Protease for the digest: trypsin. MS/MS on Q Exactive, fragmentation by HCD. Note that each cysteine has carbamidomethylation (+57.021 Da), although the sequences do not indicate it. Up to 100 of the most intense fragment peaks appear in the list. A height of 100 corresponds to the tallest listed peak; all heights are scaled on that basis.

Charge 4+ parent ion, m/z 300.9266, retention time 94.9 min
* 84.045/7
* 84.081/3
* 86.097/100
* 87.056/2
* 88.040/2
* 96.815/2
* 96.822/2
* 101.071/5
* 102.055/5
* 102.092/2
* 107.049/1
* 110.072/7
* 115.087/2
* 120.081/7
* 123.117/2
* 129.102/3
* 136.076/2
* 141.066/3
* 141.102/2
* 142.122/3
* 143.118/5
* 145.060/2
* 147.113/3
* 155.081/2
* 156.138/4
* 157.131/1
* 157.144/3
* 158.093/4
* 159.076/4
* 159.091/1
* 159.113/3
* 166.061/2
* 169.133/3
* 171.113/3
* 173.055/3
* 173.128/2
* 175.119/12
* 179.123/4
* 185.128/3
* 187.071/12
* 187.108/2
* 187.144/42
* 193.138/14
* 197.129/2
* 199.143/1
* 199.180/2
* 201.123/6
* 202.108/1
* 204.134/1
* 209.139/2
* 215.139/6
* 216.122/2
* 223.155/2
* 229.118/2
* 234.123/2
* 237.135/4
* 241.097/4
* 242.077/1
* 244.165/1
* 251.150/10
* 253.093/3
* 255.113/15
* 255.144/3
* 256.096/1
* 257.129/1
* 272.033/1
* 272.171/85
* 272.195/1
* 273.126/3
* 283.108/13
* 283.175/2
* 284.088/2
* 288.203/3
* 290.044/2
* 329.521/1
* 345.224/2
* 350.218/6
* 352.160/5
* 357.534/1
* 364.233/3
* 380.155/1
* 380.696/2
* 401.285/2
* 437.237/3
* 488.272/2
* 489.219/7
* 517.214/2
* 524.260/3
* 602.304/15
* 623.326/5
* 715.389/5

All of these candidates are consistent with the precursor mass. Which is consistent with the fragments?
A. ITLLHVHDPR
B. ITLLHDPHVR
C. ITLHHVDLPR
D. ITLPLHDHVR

Answer: A, ITLLHVHDPR. Compare the matched b and y ions: 8 for A, 6 for B, 5 for C and 4 for D.

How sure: firm, 99%
Peak identities:
L/I immonium	86.097
D immonium	88.040
H immonium	110.072
y1-NH3	158.093
y1	175.119
a2	187.144
b2-H2O	197.129
internal-HV-CO	209.139
b2	215.139
internal-LH-CO	223.155
internal-HV	237.135
internal-LH	251.150
internal-HD	253.093
y2-NH3	255.144
y2	272.171
y8(3+)	329.521
internal-LHV	350.218
internal-VHD	352.160
internal-LLH	364.233
y6(2+)	380.696
y7(2+)	437.237
internal-HVHD	489.219
y4	524.260
y5	623.326